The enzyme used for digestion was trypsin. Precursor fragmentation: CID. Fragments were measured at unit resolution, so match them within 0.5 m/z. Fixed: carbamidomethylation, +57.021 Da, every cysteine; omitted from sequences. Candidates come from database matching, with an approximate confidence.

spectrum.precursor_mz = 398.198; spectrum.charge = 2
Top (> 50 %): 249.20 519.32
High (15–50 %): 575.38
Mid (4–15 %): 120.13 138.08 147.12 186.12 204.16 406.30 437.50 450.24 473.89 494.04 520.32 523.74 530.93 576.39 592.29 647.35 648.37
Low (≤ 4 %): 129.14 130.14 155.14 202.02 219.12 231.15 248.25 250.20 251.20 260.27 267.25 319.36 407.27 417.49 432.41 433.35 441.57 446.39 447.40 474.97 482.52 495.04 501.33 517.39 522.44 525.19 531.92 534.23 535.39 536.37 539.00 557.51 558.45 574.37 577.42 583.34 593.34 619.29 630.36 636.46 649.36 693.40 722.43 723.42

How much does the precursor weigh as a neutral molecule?
The m/z less the proton mass (1.00728), all multiplied by 2, is 794.381 Da.

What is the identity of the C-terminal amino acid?
Lysine, K.

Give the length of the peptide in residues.
It contains 7 residues.

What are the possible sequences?
FEISDGK, probability 0.99

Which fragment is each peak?
147.12 is y1, 204.16 is y2, 406.30 is y4, 519.32 is y5, 648.37 is y6, 592.29 is b5, 649.36 is b6, 129.14 is y1-18, 186.12 is y2-18, 630.36 is y6-18, 574.37 is b5-18, 249.20 is a2, 407.27 is y4 13C, 520.32 is y5 13C, 593.34 is b5 13C

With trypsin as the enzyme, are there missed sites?
The peptide contains none.

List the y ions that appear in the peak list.
y1, y2, y4, y5 and y6.